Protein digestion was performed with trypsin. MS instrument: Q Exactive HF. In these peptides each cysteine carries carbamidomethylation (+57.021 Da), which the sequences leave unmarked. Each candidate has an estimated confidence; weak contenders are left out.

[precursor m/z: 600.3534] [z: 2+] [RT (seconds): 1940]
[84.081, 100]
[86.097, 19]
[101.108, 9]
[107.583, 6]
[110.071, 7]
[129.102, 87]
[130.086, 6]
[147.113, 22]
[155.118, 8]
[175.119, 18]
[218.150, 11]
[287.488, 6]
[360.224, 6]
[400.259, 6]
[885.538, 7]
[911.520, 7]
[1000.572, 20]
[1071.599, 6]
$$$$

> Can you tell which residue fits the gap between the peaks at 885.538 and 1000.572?
The residue mass of aspartate (D) is 115.027, which matches the gap of 115.034.

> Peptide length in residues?
A total of 12 residues.

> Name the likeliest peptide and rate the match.
KADIELAVAAAK
How sure: near certain, 99%
Other possibilities: -

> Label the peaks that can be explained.
- 84.081: imm. K-NH3
- 86.097: imm. L/I
- 101.108: a(1)
- 129.102: y(1)-H2O
- 130.086: y(1)-NH3
- 147.113: y(1)
- 218.150: y(2)
- 360.224: y(4)
- 885.538: y(9)
- 911.520: b(9)
- 1000.572: y(10)
- 1071.599: y(11)

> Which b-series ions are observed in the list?
b9.

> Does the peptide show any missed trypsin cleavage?
1, namely after K1.